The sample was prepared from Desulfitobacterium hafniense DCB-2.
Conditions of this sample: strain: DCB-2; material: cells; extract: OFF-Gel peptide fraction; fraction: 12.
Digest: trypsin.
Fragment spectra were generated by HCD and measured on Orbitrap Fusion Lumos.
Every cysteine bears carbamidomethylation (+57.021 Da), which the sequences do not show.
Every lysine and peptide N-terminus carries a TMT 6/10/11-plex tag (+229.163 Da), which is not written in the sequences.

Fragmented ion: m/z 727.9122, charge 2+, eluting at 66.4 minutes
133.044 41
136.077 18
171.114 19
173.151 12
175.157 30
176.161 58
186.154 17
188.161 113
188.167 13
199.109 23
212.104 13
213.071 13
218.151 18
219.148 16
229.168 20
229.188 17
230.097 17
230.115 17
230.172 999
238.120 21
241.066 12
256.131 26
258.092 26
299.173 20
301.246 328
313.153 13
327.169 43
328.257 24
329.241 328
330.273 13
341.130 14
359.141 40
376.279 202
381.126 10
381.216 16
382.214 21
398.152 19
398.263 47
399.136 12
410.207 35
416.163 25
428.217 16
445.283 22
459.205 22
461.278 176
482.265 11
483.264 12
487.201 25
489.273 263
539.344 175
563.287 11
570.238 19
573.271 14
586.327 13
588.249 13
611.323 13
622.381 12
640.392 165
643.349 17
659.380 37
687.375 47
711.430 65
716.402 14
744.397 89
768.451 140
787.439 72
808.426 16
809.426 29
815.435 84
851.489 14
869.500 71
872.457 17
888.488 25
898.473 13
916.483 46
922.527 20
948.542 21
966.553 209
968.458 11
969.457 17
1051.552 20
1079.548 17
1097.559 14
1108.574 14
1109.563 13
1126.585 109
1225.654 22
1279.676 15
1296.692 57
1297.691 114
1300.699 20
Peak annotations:
ion	m/z
y1	376.279
y2	539.344
y3	640.392
y4	711.430
y5	768.451
y6	869.500
y7	966.553
y8	1126.585
b1	329.241
b2	489.273
b3	586.327
b4	687.375
b5	744.397
b6	815.435
b7	916.483
b8	1079.548
y3-18	622.381
y6-18	851.489
y7-18	948.542
y8-18	1108.574
y8-17	1109.563
b7-18	898.473
a1	301.246
a2	461.278
a4	659.380
a5	716.402
a6	787.439
a7	888.488
a8	1051.552
int. PT-28	171.114
int. PT	199.109
int. TGA-18	212.104
int. CP-28	230.097
int. TGA	230.115
int. PTG-18	238.120
int. PTG	256.131
int. CP	258.092
int. PTGA	327.169
int. CPT-18	341.130
int. CPT	359.141
int. CPTG	416.163
int. PTGAT	428.217
C(cam) immonium	133.044
Y immonium	136.077
intact tag	230.172
First choice: VCPTGATYK (confidence 0.99)
Mass error: +6.4 ppm
Bond coverage: 8 of 8
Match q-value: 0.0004
Protein match: 4Fe-4S ferredoxin iron-sulfur binding domain protein (Dhaf_1510, B8FP37)
Organism: Desulfitobacterium hafniense
Observed mass: 1453.810 Da